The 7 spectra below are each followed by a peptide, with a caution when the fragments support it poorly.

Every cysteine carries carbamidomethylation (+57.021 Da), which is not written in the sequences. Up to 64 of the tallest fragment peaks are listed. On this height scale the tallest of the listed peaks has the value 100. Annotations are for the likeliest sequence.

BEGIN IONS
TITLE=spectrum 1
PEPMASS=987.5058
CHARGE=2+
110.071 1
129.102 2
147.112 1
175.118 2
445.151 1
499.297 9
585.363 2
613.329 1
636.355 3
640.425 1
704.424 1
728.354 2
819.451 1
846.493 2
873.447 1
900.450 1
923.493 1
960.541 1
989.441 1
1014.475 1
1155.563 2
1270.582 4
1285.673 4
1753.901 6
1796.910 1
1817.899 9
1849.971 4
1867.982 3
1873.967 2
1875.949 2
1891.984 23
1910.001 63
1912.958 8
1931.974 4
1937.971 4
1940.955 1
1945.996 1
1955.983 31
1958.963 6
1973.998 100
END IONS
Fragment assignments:
y1	175.12
y5	704.42
y6	819.45
y14^2	873.45
b5	613.33
b6	728.35
b10	1155.56
b11	1270.58
b15^2	900.45
y5-CH4SO	640.43
precursor	1974.00
Peptide call: VEVERDNLAEDIM[Oxidation]RLR
Match confidence: good
Lower-ranked matches: nothing close
Error: -1.5 ppm
Explained intensity: 37%
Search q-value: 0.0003
From protein: Vimentin (VIM, P08670)
Neutral mass: 1972.997 Da

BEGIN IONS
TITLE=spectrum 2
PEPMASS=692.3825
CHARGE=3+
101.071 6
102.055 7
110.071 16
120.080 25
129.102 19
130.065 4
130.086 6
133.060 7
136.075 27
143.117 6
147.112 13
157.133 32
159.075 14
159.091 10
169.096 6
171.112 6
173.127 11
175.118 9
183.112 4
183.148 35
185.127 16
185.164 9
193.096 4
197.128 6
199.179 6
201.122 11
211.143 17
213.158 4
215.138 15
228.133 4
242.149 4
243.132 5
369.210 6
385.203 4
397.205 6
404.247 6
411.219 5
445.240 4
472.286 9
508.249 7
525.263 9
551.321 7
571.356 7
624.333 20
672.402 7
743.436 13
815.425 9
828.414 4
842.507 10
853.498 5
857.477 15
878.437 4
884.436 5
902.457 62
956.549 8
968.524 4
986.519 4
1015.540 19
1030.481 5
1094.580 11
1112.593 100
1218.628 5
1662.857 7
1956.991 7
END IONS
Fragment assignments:
y1	147.11
y7	853.50
y8	968.52
y10	1218.63
y14	1662.86
b2	201.12
y1-H2O	129.10
y1-NH3	130.09
b2-H2O	183.11
a2	173.13
Y immonium	136.08
W immonium	159.09
Peptide call: ISVLPAYLSYDAPWPVRK
Match confidence: good
Lower-ranked matches: nothing close
Error: +0.3 ppm
Explained intensity: 16%
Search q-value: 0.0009
From protein: Cleavage and polyadenylation specificity factor subunit 1 (CPSF1, Q10570)
Neutral mass: 2074.126 Da

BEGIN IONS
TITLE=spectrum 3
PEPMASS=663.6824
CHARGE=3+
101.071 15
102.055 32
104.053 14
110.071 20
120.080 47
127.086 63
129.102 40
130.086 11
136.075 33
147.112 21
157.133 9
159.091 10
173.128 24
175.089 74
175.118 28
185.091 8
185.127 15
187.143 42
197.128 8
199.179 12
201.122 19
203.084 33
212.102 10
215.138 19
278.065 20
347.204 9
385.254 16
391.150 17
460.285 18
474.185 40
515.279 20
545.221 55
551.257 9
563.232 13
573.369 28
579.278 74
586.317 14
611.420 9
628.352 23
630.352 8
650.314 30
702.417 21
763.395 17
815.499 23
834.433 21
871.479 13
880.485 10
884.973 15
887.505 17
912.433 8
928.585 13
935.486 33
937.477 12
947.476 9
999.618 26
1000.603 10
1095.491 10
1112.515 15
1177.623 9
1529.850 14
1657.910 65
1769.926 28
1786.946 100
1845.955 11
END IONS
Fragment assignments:
y1	175.12
y3	347.20
y4	460.29
y5	573.37
y6	702.42
y7	815.50
y8	928.59
y9	999.62
y14	1529.85
y16	1657.91
y17	1786.95
b2	203.08
y17-NH3	1769.93
y17-H2O^2	884.97
a2	175.09
E immonium	102.06
M immonium	104.05
Peptide call: AMEGAGTDEKALIEILATR
Match confidence: firm
Lower-ranked matches: nothing close
Error: +0.3 ppm
Explained intensity: 36%
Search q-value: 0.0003
From protein: Annexin A6 (ANXA6, P08133)
Neutral mass: 1988.025 Da

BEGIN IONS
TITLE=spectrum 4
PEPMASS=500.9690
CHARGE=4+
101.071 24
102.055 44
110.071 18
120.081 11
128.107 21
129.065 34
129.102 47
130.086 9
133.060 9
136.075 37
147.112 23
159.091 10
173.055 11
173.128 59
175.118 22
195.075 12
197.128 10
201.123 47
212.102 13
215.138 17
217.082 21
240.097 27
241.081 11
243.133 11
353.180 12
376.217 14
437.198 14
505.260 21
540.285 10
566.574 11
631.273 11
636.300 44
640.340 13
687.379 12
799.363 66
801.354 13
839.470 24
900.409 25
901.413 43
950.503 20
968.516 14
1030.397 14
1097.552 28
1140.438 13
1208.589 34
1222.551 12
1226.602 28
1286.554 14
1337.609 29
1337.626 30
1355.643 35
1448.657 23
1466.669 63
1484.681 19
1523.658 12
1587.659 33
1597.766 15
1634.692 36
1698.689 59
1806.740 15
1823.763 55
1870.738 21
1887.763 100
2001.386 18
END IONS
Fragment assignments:
y1	175.12
y3	437.20
y5	631.27
y8	1030.40
y10	1286.55
y12	1587.66
y15	1887.76
y9-H2O	1140.44
y10-CH4SO	1222.55
y12-CH4SO	1523.66
y13-NH3	1698.69
y15-CH4SO	1823.76
y15-NH3	1870.74
Q immonium	101.07
H immonium	110.07
W immonium	159.09
Peptide call: IGDQWDKQHDM[Oxidation]GHMMR
Match confidence: good
Lower-ranked matches: nothing close
Error: +0.9 ppm
Explained intensity: 27%
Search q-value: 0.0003
From protein: Fibronectin (FN1, P02751)
Neutral mass: 1999.847 Da

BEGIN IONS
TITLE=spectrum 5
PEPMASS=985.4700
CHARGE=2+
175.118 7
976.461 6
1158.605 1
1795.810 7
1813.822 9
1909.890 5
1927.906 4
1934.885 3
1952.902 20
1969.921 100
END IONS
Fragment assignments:
y1	175.12
y10	1158.61
b16	1795.81
precursor-H2O^2	976.46
precursor	1969.92
Peptide call: [Gln->pyro-Glu]-QLEEAEEEAQRANASRR
Match confidence: tentative
Lower-ranked matches: nothing close
Neutral mass: 1968.925 Da

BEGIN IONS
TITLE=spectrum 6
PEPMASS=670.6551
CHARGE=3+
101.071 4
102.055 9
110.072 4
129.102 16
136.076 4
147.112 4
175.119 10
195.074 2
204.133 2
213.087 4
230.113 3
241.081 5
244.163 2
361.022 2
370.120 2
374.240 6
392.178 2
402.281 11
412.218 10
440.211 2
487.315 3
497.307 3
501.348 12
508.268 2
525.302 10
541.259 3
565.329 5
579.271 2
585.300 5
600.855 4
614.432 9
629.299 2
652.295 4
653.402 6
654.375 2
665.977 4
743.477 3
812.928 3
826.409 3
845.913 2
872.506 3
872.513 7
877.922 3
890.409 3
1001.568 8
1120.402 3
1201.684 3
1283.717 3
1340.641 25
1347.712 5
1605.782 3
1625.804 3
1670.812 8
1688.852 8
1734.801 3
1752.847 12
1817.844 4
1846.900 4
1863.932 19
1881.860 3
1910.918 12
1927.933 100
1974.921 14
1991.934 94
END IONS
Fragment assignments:
y1	175.12
y3	402.28
y4	501.35
y5	614.43
y6	743.48
y7	872.51
y8	1001.57
y9^2	565.33
y10^2	600.86
y11	1347.71
y14	1752.85
y15	1881.86
y13-H2O	1605.78
y14-CH4SO	1688.85
b2-NH3	241.08
b3-NH3	370.12
b15-H2O	1817.84
a1	101.07
a2	230.11
E immonium	102.06
Peptide call: QEEEM[Oxidation]M[Oxidation]AKEEELVKVR
Match confidence: firm
Lower-ranked matches: nothing close
Error: -0.5 ppm
Explained intensity: 23%
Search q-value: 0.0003
From protein: Myosin-9 (MYH9, P35579)
Neutral mass: 2008.943 Da

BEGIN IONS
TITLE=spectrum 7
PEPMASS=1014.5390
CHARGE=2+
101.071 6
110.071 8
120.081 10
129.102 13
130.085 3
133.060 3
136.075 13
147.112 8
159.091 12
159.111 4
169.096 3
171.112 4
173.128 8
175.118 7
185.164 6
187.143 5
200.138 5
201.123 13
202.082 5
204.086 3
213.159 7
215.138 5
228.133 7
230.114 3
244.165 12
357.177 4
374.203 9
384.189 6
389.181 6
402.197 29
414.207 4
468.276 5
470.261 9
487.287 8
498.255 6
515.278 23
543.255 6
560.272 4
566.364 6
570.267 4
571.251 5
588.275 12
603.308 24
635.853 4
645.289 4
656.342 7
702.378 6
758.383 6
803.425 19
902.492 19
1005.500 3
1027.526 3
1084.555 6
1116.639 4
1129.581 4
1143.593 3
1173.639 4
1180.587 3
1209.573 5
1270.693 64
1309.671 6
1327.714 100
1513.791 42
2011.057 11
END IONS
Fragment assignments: no ion series assigned
Peptide call: unassigned
Neutral mass: 2027.063 Da

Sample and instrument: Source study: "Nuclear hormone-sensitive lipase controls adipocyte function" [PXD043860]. Sample from Homo sapiens. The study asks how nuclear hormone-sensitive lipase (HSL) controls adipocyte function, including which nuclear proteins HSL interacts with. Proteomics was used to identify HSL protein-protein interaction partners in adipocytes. For digestion, trypsin was used. The data come from Q Exactive. Multiply charged fragments may be listed at their singly charged m/z, since the data were charge-deconvoluted.